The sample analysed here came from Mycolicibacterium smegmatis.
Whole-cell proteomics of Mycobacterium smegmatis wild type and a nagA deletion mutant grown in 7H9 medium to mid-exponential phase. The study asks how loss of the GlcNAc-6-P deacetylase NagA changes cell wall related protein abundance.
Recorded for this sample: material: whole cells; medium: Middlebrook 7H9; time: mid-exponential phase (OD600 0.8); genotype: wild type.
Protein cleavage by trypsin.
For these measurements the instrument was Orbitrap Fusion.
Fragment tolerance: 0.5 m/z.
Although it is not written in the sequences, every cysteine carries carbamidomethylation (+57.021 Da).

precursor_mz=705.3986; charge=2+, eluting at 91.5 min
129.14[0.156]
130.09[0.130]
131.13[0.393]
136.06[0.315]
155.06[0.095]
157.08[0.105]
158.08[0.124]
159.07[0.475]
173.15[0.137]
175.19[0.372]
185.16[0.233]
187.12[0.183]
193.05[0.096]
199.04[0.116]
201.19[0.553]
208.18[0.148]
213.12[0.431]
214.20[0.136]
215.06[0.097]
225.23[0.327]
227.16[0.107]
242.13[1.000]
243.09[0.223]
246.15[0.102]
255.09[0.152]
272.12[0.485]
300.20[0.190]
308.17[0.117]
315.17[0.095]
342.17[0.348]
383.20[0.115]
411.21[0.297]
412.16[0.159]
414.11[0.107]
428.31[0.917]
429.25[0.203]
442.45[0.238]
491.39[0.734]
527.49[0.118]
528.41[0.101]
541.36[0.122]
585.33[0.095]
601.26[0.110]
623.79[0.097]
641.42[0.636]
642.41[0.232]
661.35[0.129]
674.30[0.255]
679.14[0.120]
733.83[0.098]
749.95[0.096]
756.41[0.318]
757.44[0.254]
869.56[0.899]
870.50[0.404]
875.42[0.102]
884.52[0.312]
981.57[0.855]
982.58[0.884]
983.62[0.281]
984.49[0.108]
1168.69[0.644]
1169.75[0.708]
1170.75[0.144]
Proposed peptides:
  IQWILDNVPGVR: 0.99
Calculated mass: 1408.7827 Da
Error: -0.0 ppm
Explained intensity: 44%
Bonds covered: 7 of 11
Protein match: Glycerol kinase (glpK, I7GG85)
Location: 156-167
Order not fixed by the main ion series: I1-Q2, V8-V11
Assignments: 242.13 = b2; 428.31 = y4 or b3; 869.56 = y8; 982.58 = y9; 1168.69 = y10; 641.42 = y6; 159.07 = imm(W); 870.50 = y8 isotope; 175.19 = y1; 225.23 = b2-NH3; 756.41 = y7; 411.21 = b3-NH3; 983.62 = y9 isotope; 642.41 = y6 isotope; 541.36 = b4; 527.49 = y5; 157.08 = y1-H2O